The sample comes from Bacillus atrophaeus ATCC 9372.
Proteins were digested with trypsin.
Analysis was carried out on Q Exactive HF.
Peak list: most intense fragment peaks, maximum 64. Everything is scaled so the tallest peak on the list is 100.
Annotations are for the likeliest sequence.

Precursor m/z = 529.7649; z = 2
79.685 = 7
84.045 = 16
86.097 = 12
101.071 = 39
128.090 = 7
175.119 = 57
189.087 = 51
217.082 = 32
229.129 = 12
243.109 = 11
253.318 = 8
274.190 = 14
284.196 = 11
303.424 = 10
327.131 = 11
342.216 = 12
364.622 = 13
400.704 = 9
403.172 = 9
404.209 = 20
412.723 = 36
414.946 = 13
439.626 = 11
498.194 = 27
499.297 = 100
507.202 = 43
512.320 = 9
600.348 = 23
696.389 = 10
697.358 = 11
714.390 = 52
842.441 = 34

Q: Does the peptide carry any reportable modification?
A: The answer is no.

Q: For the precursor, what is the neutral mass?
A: Subtract 1.00728 from the m/z and multiply the result by 2: 1057.515 Da.

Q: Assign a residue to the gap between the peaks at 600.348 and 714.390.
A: Here the gap is 114.042, a match for asparagine (N) with its residue mass of 114.043.

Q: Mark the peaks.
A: 84.045 Imm-E-H2O, 101.071 Imm-Q, 175.119 y1, 189.087 a2, 217.082 b2, 243.109 internal QN, 274.190 y2, 327.131 b3-H2O, 412.723 y7-H2O²⁺, 499.297 y4, 600.348 y5, 696.389 y6-H2O, 697.358 y6-NH3, 714.390 y6, 842.441 y7

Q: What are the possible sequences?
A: SEQNTPQVR
Confidence in the match: 99%
Lower-ranked matches: nothing close